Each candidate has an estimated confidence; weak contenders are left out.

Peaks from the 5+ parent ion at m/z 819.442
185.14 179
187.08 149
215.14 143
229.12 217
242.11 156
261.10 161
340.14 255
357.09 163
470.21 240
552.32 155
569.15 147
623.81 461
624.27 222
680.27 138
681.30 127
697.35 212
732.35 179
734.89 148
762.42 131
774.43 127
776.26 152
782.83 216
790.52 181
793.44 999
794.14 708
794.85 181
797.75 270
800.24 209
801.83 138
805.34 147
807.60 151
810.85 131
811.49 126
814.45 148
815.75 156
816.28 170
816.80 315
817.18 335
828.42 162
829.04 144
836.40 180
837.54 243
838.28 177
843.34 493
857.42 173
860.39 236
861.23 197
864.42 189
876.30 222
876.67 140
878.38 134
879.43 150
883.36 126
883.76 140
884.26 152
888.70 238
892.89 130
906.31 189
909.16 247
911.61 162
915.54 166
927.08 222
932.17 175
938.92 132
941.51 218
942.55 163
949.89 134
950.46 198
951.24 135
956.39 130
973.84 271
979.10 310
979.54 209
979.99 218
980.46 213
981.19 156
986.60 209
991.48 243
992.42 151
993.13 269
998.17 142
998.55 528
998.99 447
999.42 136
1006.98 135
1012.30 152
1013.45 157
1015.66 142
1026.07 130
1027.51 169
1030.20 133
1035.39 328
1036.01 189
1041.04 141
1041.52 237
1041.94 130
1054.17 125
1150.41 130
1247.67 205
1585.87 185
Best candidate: NNQLVAGYLQGPNVNLEEKIDVVPIEPHALFLGIHGGK (prob. 0.99)
PTMs: none
Elemental formula: C186H294N50O54
Calculated mass: 4092.1796 Da
Intensity explained: 28%
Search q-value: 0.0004
Taxon: Homo sapiens
Neutral mass: 4092.174 Da
Order taken from the database: A6-G7, L9-Q10, P12-K19, I20-V23, P24-E26, P27-A29, F31-H35, G36-K38
Labelled peaks:
y3 261.10
y8 828.42
y9 941.51
y12++ 623.81
y15 1585.87
y15++ 793.44
y27+++ 979.10
y28+++ 998.55
b2 229.12
b3 357.09
b4 470.21
b5 569.15
b7 697.35
b8 860.39
b19++ 1041.52
y2-NH3 187.08
b3-NH3 340.14
b5-NH3 552.32
b7-NH3 680.27
b8-NH3 or y16++ 843.34
y9 M+1 942.55

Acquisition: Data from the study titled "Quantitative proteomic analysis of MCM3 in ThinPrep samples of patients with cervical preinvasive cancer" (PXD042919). Sample organism: Homo sapiens. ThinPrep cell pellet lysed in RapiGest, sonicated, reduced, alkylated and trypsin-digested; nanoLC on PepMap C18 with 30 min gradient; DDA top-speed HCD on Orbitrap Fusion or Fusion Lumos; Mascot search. The sample: material: cervical cytology cells (ThinPrep liquid-based sample); method: Orbitrap Fusion Lumos, DDA. Enzyme: trypsin. Low-resolution MS/MS; allow 0.5 m/z on fragment masses.